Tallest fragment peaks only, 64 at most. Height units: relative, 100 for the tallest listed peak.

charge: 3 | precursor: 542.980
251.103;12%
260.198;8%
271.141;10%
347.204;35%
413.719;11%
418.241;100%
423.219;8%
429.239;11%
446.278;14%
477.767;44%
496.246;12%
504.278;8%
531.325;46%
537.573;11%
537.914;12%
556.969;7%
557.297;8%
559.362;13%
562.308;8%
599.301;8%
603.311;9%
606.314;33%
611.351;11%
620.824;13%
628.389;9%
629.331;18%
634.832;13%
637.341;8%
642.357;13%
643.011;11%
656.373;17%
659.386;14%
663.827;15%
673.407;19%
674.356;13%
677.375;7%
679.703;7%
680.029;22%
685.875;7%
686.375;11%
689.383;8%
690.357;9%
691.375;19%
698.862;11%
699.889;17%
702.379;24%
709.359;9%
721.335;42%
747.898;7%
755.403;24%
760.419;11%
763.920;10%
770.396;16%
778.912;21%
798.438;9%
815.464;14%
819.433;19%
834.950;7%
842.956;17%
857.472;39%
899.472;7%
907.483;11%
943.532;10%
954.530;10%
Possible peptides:
1. KAVFLNPPASQVEVK	confident
Modifications: none | Chemical formula: C75H123N19O21 | Share of listed intensity explained: 20% | Bonds covered: 7 of 14
Peak assignments:
429.239  y8²⁺
446.278  b4
477.767  y9²⁺
559.362  b5
656.373  b6-NH3
673.407  b6
689.383  y6
691.375  b13²⁺
760.419  y7
857.472  y8
954.530  y9
Likely also present: LQIEKDALARNEQQLATAR/4 at m/z 542.80, with y3 347.204, y4 418.241, y5 531.325, y6 659.386, b7 798.438

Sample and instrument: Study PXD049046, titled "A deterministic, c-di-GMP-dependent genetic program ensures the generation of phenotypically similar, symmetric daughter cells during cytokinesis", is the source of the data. Species sampled: Myxococcus xanthus. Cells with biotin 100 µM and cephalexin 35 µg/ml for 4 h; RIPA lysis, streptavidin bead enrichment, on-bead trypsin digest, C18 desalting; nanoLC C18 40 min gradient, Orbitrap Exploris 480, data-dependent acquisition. The proteins underwent trypsin digestion. Instrument and fragmentation method: Orbitrap Exploris 480, HCD.